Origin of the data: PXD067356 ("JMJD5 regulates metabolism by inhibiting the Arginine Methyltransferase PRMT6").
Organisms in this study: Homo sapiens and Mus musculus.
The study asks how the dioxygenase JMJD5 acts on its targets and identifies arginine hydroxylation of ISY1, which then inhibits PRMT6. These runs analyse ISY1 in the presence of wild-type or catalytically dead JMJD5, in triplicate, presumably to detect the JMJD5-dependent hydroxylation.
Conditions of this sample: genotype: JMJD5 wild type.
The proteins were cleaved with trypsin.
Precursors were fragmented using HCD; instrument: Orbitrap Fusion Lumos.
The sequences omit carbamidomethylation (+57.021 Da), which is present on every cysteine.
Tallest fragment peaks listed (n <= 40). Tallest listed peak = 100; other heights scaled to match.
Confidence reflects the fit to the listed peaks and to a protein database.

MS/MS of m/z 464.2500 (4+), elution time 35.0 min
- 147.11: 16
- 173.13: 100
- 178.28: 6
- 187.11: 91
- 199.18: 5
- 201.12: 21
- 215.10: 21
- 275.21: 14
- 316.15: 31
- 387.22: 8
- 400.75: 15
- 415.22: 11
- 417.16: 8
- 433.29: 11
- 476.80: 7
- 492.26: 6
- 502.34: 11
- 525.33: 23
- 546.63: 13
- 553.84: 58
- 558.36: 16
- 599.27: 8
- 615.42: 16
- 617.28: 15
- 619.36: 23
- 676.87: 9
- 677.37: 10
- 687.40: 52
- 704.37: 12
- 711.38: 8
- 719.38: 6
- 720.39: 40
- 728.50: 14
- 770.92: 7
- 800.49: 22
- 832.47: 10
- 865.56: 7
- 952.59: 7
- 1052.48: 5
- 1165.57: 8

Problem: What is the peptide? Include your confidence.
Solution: TVDVSDMGPSHIINIKK
Reliability: 99%
Alternative assignments: none in contention

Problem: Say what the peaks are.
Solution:
147.11 → y1+
275.21 → y2+
502.34 → y4+
615.42 → y5+
728.50 → y6+
865.56 → y7+
433.29 → y7++
952.59 → y8+
476.80 → y8++
525.33 → y9++
553.84 → y10++
619.36 → y11++
676.87 → y12++
720.39 → y13++
201.12 → b2+
316.15 → b3+
415.22 → b4+
617.28 → b6+
711.38 → y13-H2O++
599.27 → b6-H2O+
173.13 → a2+
387.22 → a4+
187.11 → int VS
215.10 → int VD
417.16 → int DVSD
677.37 → y12++ isotope

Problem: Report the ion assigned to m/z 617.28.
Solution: That peak, m/z 617.28, is b6+: the first 6 residues (TVDVSD), charge 1+.

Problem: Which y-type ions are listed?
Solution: y1, y2, y4, y5, y6, y7, y8, y9, y10, y11, y12 and y13.